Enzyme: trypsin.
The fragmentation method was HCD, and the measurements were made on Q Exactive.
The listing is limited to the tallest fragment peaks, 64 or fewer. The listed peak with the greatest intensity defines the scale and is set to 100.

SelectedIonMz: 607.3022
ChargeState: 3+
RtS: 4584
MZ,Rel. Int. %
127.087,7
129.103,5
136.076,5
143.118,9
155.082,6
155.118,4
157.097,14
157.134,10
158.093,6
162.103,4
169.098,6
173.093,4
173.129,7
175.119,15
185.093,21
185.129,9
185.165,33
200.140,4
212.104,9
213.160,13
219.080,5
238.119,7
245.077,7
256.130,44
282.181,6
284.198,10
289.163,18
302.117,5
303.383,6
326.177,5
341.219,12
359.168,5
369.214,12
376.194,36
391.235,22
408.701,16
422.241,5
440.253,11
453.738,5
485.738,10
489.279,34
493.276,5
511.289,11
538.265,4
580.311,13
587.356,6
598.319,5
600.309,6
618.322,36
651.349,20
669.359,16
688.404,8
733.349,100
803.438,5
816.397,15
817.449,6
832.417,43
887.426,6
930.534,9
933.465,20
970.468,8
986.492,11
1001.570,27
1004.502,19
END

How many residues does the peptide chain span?
The peptide has 19 residues.

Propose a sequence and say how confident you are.
SPAIAASAM(+15.99)ATVDELSGGR
How sure: 0.99
Alternatives: n/a

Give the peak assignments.
155.08 = AT-18 internal, 157.10 = a2, 157.13 = AI-28 internal, 158.09 = y1-17, 169.10 = PA internal, 173.09 = AT internal, 175.12 = y1, 185.09 = b2, 185.13 = AI internal, 219.08 = AM(+15.99) internal, 238.12 = b3-18, 245.08 = DE internal, 256.13 = b3, 282.18 = PAI internal, 289.16 = y3, 341.22 = a4, 359.17 = y4-17, 369.21 = b4, 376.19 = y4, 422.24 = b5-18, 440.25 = b5, 489.28 = y5, 493.28 = b6-18, 511.29 = b6, 580.31 = b7-18, 598.32 = b7, 600.31 = y6-18, 618.32 = y6, 651.35 = b8-18, 669.36 = b8, 733.35 = y7, 816.40 = b9, 832.42 = y8, 887.43 = b10, 933.47 = y9, 970.47 = b11-18, 986.49 = y10-18, 1004.50 = y10

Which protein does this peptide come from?
5,10-methylenetetrahydromethanopterin reductase (mer, A0A7J9P8K4), residues 69 to 87.

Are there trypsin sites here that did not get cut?
None were missed.

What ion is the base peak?
That peak, m/z 733.349, is y7: the last 7 residues (DELSGGR), charge 1+.

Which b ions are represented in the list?
b2, b3, b4, b5, b6, b7, b8, b9 and b10.